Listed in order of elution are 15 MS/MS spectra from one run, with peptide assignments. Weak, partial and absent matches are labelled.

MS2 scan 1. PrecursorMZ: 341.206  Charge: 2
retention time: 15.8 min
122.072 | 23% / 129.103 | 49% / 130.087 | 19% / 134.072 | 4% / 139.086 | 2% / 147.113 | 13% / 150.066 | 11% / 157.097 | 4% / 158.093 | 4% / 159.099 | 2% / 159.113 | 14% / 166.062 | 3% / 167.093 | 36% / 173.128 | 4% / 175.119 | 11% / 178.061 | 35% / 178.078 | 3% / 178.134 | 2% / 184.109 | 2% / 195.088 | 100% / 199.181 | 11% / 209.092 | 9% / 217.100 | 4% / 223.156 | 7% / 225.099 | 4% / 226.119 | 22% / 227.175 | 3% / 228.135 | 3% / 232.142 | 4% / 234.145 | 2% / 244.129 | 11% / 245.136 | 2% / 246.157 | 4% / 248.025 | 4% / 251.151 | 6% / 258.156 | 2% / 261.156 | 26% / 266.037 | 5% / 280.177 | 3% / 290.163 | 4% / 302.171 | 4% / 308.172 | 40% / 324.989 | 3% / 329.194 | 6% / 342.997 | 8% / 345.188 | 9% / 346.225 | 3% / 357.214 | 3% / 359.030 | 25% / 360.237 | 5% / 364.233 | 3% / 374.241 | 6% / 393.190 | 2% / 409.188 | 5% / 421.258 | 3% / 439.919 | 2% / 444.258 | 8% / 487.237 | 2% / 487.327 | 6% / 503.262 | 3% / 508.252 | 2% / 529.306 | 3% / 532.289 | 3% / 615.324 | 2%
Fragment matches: y1 (147.11) | y3 (261.16) | y4 (374.24) | y5 (487.33) | b2 (195.09) | b3 (308.17) | b4 (421.26) | y1-H2O (129.10) | y1-NH3 (130.09) | y3-NH3 (244.13) | y4-NH3 (357.21) | b3-H2O (290.16) | a2 (167.09) | a3 (280.18) | internal II-CO (199.18) | internal II (227.18) | internal IGG (228.14)
Top hit: HGIIGGK (fairly high, 85%); alternatively other (very low, 15%)

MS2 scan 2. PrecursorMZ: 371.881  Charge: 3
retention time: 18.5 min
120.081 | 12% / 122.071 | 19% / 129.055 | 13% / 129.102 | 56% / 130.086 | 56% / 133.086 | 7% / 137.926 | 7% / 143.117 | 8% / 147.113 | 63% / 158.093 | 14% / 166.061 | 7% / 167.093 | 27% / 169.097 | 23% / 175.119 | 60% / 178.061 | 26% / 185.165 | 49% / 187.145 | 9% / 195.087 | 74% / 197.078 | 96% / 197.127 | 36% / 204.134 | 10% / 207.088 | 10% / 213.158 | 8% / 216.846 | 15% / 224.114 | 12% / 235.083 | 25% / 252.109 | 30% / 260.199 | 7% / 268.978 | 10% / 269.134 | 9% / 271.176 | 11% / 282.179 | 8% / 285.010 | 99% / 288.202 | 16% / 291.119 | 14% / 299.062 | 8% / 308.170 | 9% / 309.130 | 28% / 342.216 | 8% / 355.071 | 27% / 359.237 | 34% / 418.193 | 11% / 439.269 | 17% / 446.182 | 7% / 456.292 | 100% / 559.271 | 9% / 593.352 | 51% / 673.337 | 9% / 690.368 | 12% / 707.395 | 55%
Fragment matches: y1 (175.12) | y2 (288.20) | y3 (359.24) | y4 (456.29) | y5 (593.35) | y6 (707.40) | b2 (213.16) | y1-NH3 (158.09) | y2-NH3 (271.18) | y3-NH3 (342.22) | y4-NH3 (439.27) | y6-NH3 (690.37) | a2 (185.17) | internal PAI (282.18) | internal LGH (308.17) | internal GHN (309.13)
Top hit: VLGHNHPAIR (high, 99%)
Protein's organism: Proteus mirabilis

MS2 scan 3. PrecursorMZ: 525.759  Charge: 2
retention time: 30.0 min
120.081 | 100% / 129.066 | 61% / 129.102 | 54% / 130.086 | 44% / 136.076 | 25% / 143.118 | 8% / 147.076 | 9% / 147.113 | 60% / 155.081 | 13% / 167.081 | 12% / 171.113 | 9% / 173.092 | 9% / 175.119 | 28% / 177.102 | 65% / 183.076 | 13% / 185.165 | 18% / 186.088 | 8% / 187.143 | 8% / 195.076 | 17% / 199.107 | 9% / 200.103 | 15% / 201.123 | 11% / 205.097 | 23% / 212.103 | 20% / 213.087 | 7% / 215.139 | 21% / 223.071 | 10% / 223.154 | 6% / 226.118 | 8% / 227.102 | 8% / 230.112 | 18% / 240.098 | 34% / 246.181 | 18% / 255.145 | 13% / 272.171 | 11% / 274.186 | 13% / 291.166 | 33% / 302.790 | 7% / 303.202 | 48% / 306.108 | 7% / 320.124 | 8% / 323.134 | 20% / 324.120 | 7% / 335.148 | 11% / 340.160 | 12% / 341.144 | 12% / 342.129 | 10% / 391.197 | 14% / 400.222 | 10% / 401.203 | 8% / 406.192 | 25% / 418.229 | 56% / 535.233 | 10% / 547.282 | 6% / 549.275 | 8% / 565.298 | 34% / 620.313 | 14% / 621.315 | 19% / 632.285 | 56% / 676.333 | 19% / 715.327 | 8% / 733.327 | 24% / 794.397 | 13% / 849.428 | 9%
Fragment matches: y1 (147.11) | y3 (291.17) | y4 (406.19) | y5 (535.23) | y6 (632.29) | y7 (733.33) | b2 (205.10) | y1-H2O (129.10) | y1-NH3 (130.09) | y7-H2O (715.33) | a2 (177.10) | internal PED-H2O (324.12) | internal PED (342.13) | imm. F (120.08)
Top hit: GFITPEDGSK (high, 99%)
Protein's organism: Proteus mirabilis

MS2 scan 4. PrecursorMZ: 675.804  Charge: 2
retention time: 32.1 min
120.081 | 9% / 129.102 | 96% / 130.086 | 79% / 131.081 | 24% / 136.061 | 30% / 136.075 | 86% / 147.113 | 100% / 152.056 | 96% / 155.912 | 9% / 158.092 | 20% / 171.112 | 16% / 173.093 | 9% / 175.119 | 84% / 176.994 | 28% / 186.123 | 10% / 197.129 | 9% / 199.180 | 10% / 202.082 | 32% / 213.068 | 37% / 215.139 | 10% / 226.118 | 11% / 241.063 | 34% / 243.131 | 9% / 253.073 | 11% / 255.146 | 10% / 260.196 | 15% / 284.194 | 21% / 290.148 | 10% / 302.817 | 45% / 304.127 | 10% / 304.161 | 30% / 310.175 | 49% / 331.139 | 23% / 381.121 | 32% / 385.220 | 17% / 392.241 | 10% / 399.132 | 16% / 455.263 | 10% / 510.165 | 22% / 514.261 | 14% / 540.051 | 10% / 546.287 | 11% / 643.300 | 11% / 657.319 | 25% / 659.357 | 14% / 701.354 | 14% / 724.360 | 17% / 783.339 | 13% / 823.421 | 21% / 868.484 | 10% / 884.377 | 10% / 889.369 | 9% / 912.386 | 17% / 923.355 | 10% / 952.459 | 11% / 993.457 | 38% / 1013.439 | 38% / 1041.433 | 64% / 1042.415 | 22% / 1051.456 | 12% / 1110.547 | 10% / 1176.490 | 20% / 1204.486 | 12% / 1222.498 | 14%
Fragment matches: y1 (147.11) | y2 (310.18) | y5 (724.36) | y6 (823.42) | y7 (952.46) | y9 (1110.55) | b2 (241.06) | b4 (399.13) | b7 (783.34) | b8 (912.39) | b9 (1041.43) | b10 (1204.49) | y1-H2O (129.10) | y1-NH3 (130.09) | b4-H2O (381.12) | b5-H2O (510.17) | a2 (213.07) | a9 (1013.44) | a10 (1176.49) | internal EVR (385.22) | internal EVRE (514.26) | imm. Y (136.08)
Top hit: C(pyrocam)PGTEVREEYK (medium, 75%); alternatively other (very low, 25%)

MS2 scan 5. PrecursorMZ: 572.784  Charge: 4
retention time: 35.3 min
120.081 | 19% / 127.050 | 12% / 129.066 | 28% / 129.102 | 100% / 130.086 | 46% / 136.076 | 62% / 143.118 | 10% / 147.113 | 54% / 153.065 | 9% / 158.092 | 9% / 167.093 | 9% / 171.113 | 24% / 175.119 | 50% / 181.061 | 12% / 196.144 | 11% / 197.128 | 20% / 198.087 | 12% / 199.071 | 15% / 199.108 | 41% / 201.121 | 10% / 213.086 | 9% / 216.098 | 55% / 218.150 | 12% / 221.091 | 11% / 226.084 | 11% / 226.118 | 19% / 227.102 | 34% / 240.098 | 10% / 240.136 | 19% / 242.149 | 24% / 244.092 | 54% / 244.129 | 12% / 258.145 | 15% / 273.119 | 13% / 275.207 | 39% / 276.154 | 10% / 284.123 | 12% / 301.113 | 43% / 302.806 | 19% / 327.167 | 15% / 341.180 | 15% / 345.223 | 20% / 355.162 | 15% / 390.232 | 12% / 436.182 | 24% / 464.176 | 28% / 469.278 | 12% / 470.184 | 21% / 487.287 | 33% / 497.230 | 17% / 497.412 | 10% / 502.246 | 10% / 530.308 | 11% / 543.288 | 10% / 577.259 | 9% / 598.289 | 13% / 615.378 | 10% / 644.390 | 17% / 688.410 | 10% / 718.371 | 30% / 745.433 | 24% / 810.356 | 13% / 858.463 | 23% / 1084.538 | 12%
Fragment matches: y1 (147.11) | y2 (275.21) | y3 (390.23) | y4 (487.29) | y5 (615.38) | y8 (858.46) | b2 (244.09) | b3 (301.11) | b4 (464.18) | b5 (577.26) | y1-H2O (129.10) | y1-NH3 (130.09) | y4-H2O (469.28) | b2-H2O (226.08) | a2 (216.10) | a3 (273.12) | a4 (436.18) | internal PEG (284.12) | internal DKP (341.18) | internal PEGA (355.16) | internal PEGAD (470.18) | imm. Y (136.08)
Top hit: NEGYLQSQLGNPEGADKPN(deam)KK (high, 98%)
Protein's organism: Proteus mirabilis

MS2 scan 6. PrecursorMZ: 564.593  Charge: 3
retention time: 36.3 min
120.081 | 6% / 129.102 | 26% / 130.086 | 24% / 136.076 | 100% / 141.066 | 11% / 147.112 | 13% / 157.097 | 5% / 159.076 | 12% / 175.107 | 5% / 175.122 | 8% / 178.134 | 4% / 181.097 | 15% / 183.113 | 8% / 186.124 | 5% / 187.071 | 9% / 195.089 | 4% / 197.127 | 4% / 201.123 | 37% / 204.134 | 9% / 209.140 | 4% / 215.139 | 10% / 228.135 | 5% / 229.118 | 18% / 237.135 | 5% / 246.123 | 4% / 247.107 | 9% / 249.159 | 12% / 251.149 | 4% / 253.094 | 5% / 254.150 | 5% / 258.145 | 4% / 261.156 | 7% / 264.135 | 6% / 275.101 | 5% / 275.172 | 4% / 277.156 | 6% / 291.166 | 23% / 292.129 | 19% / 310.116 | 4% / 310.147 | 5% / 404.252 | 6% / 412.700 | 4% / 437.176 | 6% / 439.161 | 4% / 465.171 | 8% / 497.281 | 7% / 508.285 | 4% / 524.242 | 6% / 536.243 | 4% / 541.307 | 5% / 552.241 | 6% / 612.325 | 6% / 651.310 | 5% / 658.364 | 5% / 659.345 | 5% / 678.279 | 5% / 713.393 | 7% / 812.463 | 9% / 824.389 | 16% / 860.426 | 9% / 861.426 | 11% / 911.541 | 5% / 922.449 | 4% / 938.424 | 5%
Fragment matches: y1 (147.11) | y2 (261.16) | y4 (497.28) | y7 (824.39) | y7^2+ (412.70) | y8 (938.42) | b2 (187.07) | y1-H2O (129.10) | y1-NH3 (130.09) | a2 (159.08) | internal PN(deam)DH (465.17) | internal PN(deam)DHVN (678.28) | imm. Y (136.08)
Top hit: GEYQYLNPN(deam)DHVNK (medium, 75%); alternatively other (very low, 25%)

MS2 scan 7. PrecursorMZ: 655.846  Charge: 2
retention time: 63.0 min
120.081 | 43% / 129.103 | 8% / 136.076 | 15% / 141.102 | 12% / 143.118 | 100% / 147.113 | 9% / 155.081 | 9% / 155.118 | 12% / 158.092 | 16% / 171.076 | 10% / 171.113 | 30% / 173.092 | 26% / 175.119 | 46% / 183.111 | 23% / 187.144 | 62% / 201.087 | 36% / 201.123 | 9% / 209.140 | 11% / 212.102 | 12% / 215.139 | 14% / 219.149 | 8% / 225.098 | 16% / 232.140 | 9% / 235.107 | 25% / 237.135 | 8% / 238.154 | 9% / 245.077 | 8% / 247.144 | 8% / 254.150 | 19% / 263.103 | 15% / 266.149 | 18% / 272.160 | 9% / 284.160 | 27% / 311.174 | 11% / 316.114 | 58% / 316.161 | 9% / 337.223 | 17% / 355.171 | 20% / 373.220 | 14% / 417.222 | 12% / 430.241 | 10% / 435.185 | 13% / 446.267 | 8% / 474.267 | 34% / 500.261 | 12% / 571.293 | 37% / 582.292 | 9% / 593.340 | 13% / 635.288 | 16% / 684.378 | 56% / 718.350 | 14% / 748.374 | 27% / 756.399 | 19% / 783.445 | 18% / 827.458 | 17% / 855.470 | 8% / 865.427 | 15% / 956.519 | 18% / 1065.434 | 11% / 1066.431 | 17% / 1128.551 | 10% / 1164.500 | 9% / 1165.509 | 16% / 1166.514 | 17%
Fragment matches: y1 (175.12) | y2 (232.14) | y4 (446.27) | y5 (593.34) | y6 (756.40) | y7 (855.47) | y8 (956.52) | b3 (355.17) | b6 (718.35) | b7 (865.43) | y1-NH3 (158.09) | y3-NH3 (316.16) | internal ITG-H2O (254.15) | internal ITG (272.16) | imm. F (120.08) | imm. Y (136.08)
Top hit: (+26)-RGDTVYFITGR (fairly high, 85%); alternatively other (very low, 15%)
Protein's organism: Proteus mirabilis

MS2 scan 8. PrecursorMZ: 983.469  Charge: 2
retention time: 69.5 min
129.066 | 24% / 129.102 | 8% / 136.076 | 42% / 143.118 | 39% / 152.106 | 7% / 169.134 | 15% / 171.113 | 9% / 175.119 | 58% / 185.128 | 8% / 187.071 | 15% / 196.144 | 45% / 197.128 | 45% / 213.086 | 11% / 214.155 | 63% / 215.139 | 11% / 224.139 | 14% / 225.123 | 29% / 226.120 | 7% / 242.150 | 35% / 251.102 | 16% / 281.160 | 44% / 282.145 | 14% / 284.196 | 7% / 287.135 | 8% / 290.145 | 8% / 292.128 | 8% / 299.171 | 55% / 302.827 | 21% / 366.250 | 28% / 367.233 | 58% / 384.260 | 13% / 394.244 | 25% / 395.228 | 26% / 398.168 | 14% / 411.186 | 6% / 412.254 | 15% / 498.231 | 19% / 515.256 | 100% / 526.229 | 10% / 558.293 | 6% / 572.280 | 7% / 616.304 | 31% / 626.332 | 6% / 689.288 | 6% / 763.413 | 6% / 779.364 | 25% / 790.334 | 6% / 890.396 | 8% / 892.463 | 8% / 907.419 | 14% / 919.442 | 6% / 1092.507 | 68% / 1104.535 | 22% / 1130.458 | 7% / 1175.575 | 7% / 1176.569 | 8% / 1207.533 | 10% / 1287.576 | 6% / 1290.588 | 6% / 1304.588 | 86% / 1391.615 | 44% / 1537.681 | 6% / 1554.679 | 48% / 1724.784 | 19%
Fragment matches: y1 (175.12) | y2 (290.15) | y4 (515.26) | y5 (616.30) | y6 (779.36) | y7 (907.42) | y9 (1092.51) | y10 (1207.53) | y11 (1304.59) | y12 (1391.62) | y13 (1554.68) | y15 (1724.78) | y16^2+ (919.44) | b2 (242.15) | b3 (299.17) | b4 (412.25) | y4-NH3 (498.23) | y7-NH3 (890.40) | b2-H2O (224.14) | b2-NH3 (225.12) | b3-H2O (281.16) | b3-NH3 (282.15) | b4-H2O (394.24) | b4-NH3 (395.23) | b5-NH3 (558.29) | a2 (214.16) | a4 (384.26) | internal IG-CO (143.12) | internal IG (171.11) | internal PN(deam) (213.09) | internal PQ (226.12) | internal YS (251.10) | internal IGI (284.20) | internal QY (292.13) | internal PN(deam)GQ (398.17) | internal PN(deam)GQQ (526.23) | internal PN(deam)GQQY (689.29) | imm. Y (136.08)
Top hit: QIGIYSPN(deam)GQQYTPQDR (high, 99%)
Protein's organism: Proteus mirabilis

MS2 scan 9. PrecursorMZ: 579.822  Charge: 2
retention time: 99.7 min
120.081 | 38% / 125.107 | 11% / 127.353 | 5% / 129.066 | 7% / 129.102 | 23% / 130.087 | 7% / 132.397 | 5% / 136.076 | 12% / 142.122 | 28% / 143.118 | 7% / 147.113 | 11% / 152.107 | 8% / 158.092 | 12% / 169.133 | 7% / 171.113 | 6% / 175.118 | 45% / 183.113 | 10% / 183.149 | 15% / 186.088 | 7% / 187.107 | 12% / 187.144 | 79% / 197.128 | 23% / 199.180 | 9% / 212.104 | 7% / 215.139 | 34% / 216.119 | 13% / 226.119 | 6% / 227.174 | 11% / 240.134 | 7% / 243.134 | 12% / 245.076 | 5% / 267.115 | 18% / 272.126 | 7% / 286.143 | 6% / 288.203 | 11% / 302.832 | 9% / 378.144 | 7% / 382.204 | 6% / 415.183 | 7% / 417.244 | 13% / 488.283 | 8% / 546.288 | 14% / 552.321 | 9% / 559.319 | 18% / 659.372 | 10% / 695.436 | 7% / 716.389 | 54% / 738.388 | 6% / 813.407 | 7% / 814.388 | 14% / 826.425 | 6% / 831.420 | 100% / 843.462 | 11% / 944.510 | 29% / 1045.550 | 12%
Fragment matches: y1 (175.12) | y3 (417.24) | y4 (546.29) | y5 (659.37) | y6 (716.39) | y7 (831.42) | y8 (944.51) | y9 (1045.55) | b2 (215.14) | y1-NH3 (158.09) | y7-H2O (813.41) | y7-NH3 (814.39) | b2-H2O (197.13) | a2 (187.14) | internal GI-CO (143.12) | internal GI (171.11) | internal IE (243.13) | internal N(deam)GIE (415.18)
Top hit: LTIN(deam)GIEIER (high, 99%)
Protein's organism: Proteus mirabilis

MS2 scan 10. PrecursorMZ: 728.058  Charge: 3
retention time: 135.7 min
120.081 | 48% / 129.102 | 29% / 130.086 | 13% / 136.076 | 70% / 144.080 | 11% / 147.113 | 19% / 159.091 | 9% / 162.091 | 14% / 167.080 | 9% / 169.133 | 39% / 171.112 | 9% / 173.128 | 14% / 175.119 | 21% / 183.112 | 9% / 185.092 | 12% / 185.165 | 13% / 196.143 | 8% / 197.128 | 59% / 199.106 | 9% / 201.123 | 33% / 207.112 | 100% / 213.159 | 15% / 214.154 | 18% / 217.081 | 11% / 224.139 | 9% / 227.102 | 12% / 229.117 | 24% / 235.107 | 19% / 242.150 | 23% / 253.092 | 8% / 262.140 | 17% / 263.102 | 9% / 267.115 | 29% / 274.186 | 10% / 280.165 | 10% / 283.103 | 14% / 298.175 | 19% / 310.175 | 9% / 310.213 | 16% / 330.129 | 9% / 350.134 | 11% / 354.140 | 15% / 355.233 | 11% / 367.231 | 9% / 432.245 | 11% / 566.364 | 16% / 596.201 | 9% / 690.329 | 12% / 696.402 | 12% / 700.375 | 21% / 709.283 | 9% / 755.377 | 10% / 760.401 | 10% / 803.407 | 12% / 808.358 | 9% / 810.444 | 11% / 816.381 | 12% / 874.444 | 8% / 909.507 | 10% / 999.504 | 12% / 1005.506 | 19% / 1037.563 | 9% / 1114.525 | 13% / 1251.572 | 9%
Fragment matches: y1 (147.11) | y2 (262.14) | y4 (432.25) | y6 (690.33) | y7 (803.41) | y9 (1005.51) | b2 (197.13) | b3 (310.21) | b5 (566.36) | y1-H2O (129.10) | y1-NH3 (130.09) | a2 (169.13) | internal EEA (330.13)
Top hit: (+26)-LGLKQPENATVTTLEEAVDK (low, 40%); alternatively other (low, 60%)

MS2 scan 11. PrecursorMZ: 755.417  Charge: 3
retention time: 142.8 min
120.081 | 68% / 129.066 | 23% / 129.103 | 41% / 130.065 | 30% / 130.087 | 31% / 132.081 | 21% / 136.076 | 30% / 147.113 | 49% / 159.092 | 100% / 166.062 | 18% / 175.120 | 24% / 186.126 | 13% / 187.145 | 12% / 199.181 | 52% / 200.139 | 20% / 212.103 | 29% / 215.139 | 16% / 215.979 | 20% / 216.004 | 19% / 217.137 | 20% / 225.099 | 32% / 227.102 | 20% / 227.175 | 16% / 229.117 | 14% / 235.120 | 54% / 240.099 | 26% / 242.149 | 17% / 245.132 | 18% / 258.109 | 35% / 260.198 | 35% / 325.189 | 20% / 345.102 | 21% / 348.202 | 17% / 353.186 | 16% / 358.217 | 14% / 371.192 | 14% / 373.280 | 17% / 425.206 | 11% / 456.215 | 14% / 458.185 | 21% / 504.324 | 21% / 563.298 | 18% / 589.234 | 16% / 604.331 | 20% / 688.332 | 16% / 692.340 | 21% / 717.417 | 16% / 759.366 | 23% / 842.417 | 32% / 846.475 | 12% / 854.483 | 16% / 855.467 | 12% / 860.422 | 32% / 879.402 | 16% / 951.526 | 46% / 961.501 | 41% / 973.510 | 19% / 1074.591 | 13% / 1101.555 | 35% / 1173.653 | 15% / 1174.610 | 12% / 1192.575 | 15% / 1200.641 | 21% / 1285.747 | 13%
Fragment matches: no ion series assigned
Top hit: no reliable match

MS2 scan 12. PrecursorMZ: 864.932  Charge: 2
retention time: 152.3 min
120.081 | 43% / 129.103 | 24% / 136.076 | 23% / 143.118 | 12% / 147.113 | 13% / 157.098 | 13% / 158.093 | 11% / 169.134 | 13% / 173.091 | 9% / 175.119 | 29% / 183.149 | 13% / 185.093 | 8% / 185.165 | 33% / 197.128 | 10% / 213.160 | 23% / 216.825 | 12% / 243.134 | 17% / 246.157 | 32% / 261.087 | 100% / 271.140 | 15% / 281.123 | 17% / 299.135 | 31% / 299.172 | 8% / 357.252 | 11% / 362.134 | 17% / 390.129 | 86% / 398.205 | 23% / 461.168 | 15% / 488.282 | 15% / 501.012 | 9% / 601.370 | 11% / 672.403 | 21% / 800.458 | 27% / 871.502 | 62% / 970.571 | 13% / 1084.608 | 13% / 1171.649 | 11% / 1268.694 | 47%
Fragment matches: y1 (175.12) | y2 (246.16) | y4 (488.28) | y5 (601.37) | y6 (672.40) | y7 (800.46) | y8 (871.50) | y9 (970.57) | y10 (1084.61) | y11 (1171.65) | y12 (1268.69) | b2 (261.09) | b3 (390.13) | b4 (461.17) | y1-NH3 (158.09) | a3 (362.13) | internal PS-CO (157.10) | internal PS (185.09) | internal IE (243.13) | internal AQA (271.14) | internal PSN-H2O (281.12) | internal PSN (299.14) | internal VAQ (299.17) | internal PSNV (398.21) | imm. Y (136.08)
Top hit: YN(-nh3)EAPSNVAQAIIEAR (medium, 75%); alternatively other (very low, 25%)

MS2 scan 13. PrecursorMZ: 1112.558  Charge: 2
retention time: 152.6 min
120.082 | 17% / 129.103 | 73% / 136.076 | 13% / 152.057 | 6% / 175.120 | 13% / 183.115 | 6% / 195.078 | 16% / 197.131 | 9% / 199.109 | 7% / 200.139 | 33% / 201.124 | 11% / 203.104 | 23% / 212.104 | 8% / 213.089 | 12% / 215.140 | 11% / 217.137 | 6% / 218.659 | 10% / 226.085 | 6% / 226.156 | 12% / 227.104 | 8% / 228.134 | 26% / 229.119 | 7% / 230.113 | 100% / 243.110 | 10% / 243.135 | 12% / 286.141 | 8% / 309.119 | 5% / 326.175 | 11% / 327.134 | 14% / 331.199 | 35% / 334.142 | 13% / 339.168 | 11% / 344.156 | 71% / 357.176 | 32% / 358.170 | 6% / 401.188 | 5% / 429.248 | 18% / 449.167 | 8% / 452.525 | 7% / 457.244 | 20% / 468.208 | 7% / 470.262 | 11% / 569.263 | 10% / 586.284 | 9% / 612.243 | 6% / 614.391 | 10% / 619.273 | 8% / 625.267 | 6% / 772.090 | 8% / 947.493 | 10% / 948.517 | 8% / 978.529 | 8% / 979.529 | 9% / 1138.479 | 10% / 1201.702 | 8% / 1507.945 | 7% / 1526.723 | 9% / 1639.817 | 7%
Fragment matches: y2 (203.10) | y3 (331.20) | y6 (614.39) | b2 (230.11) | b3 (344.16) | b4 (457.24) | b5 (586.28) | b2-H2O (212.10) | b2-NH3 (213.09) | b3-NH3 (327.13) | b5-NH3 (569.26) | a4 (429.25) | internal DLG (286.14) | internal DFA (334.14) | internal NIE-H2O (339.17) | internal NIE (357.18) | internal DFAD (449.17) | internal NIEL (470.26) | imm. F (120.08) | imm. Y (136.08)
Top hit: TQNIELTAQYDFADLGIKPS (fairly high, 90%)

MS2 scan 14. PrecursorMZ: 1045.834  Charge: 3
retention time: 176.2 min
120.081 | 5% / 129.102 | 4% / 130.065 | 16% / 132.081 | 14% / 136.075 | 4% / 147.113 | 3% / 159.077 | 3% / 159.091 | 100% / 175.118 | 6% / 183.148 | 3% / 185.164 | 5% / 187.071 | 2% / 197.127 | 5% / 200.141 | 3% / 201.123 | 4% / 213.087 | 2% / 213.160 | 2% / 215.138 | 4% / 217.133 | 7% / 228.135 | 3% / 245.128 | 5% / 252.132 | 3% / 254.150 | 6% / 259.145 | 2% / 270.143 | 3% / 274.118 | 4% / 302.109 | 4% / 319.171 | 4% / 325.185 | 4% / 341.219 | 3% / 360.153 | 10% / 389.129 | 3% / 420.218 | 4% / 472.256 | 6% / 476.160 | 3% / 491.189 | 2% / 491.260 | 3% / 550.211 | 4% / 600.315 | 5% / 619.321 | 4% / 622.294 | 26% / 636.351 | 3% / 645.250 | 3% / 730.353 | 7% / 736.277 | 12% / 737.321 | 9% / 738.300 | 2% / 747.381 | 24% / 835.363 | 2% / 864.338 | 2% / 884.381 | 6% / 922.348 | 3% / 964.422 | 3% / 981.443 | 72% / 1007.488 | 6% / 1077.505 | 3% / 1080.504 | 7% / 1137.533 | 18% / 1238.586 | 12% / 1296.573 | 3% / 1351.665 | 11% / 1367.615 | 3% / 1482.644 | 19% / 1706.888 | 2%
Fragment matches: y1 (175.12) | y3 (319.17) | y4 (420.22) | y5 (491.26) | y6 (622.29) | y7 (737.32) | y8 (884.38) | y9 (981.44) | y10 (1080.50) | y11 (1137.53) | y12 (1238.59) | y13 (1351.67) | b2 (245.13) | b4 (472.26) | b5 (619.32) | b6 (747.38) | b8 (1007.49) | b11 (1296.57) | b12 (1367.62) | b13 (1482.64) | y9-NH3 (964.42) | b6-NH3 (730.35) | b9-NH3 (1077.51) | a2 (217.13) | internal TG (159.08) | internal VI-CO (185.16) | internal DA (187.07) | internal VP (197.13) | internal VI (213.16) | internal IT (215.14) | internal LN (228.14) | internal GVP (254.15) | internal PLN (325.19) | internal PFD (360.15) | internal SDAD (389.13) | internal PYSSD (550.21) | internal PLNFQ (600.32) | imm. F (120.08) | imm. Y (136.08) | imm. W (159.09)
Top hit: FPLNFQPYSSDADW(ox)VITGVPFDMATSGR as its M+1 isotope (fairly high, 90%)
Protein's organism: Proteus mirabilis

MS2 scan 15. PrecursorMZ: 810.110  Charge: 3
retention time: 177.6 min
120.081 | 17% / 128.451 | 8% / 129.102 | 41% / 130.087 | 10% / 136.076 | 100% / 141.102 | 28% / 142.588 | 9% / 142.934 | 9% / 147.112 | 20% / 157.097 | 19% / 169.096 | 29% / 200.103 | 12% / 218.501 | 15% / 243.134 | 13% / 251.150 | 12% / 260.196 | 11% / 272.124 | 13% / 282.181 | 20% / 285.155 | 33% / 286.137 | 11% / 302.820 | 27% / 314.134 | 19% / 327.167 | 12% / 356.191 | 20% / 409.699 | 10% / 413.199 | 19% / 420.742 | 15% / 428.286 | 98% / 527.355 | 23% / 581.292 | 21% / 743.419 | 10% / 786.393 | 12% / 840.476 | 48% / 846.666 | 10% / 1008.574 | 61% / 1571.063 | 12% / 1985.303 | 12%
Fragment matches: y1 (147.11) | y2 (260.20) | y4 (428.29) | y5 (527.36) | y7 (743.42) | y8 (840.48) | y8^2+ (420.74) | y10 (1008.57) | b2 (157.10) | b3 (285.16) | b4 (356.19) | y1-NH3 (130.09) | a2 (129.10) | internal PA-CO (141.10) | internal PA (169.10) | internal QA (200.10) | internal IE (243.13) | internal LPA (282.18) | internal DAV (286.14) | internal PTD (314.13) | internal PTDV (413.20) | internal PAPTDV (581.29) | imm. Y (136.08)
Top hit: GVQAM(ox)LDAVIEYLPAPTDVPAIK as its M+1 isotope (fairly high, 90%)
Protein's organism: Proteus mirabilis

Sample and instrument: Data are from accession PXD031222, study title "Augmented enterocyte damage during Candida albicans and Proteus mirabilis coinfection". Species in the dataset: Candida albicans and Proteus mirabilis HI4320. Recorded for this sample: strain: HI4320; medium: KBM cell culture medium; treatment: none (unconditioned medium); time: 5 h. The protease used was trypsin. The mass spectrometer was Q Exactive HF.